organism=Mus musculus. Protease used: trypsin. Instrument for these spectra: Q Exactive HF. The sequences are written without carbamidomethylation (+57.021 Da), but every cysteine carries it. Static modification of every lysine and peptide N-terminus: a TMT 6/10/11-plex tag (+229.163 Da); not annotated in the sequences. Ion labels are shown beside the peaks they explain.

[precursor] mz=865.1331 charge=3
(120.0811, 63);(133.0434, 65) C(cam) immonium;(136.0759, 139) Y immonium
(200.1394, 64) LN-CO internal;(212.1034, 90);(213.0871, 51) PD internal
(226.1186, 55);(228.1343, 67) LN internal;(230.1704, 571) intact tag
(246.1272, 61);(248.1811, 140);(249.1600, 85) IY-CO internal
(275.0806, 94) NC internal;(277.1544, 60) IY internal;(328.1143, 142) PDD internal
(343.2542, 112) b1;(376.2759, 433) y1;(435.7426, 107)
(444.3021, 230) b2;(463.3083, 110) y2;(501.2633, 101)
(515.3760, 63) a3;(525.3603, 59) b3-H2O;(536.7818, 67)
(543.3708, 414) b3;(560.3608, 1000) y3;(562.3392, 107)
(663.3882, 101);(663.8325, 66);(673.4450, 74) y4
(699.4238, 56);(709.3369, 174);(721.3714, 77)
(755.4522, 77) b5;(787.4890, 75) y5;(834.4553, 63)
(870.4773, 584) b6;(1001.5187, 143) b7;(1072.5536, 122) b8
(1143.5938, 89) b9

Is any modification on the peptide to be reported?
No, none to report.

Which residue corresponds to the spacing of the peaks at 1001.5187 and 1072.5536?
With a residue mass of 71.0371, alanine (A) matches the gap of 71.0349.

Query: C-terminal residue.
Lysine, symbol K.

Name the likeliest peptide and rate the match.
LTVPDDMAANCIYLNIPSK [confident, 99%]

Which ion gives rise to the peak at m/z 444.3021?
The identity of the m/z 444.3021 peak is b2: the first 2 residues (LT), charge 1+.